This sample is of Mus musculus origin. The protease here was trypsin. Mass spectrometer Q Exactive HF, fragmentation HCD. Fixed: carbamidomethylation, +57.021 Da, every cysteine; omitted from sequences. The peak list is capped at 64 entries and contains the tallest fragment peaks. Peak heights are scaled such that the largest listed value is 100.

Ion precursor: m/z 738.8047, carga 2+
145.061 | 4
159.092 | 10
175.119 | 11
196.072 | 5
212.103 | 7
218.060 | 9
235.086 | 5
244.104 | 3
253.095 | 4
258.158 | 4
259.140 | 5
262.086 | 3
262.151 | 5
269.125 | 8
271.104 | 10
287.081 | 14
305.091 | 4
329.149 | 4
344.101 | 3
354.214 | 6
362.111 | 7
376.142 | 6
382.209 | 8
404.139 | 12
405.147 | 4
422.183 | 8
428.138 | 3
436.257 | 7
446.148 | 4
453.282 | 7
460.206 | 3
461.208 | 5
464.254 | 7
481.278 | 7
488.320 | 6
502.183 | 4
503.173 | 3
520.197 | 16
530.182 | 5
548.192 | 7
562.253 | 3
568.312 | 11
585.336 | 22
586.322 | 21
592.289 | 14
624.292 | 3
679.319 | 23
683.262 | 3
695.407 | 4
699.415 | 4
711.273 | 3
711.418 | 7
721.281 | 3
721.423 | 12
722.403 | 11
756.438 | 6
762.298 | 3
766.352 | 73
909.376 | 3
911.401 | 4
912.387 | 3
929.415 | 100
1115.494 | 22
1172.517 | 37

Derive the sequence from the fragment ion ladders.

The precursor, m/z 738.8047 with charge state 2+, has neutral mass 1475.595 Da.

y series from the C-terminal end, starting value H2O + H+ (19.018):
y1 175.119: +156.101 = R
y2 262.151: +87.032 = S
y3 422.183: +160.032 = C(+57.02)
y5 592.289: +170.106 = possibly A + V, or G + L/I
y6 679.319: +87.030 = S
y7 766.352: +87.033 = S
y8 929.415: +163.063 = Y
y9 1115.494: +186.079 = W
y10 1172.517: +57.023 = G
MH+ - last y ion: 304.09 = residues not identified by this step

In the b series, reading runs from the N-terminus and begins at a proton (1.007):
b2 145.061: +144.054 = possibly G + S
b3 305.091: +160.030 = C(+57.02)
b4 362.111: +57.020 = G
b5 548.192: +186.081 = W

Partial sequence: [144.054 Da]CGWYSS[170.106 Da]CSR.

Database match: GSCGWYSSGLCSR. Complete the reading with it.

The gap of 144.054 is GS, calculated 144.053.
The gap of 170.106 is GL, calculated 170.106.
Total: 1475.592 Da calculated, 1475.595 Da from the precursor.

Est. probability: 99%
Assignments:
ion	m/z
b2	145.061
imm(W)	159.092
y1	175.119
internal CG	218.060
y2	262.151
b3-H2O	287.081
b3	305.091
b4-H2O	344.101
b4	362.111
internal CGW	404.139
y3	422.183
a5	520.197
b5-H2O	530.182
b5	548.192
y5	592.289
y6	679.319
y7	766.352
y8-H2O	911.401
y8-NH3	912.387
y8	929.415
y9	1115.494
y10	1172.517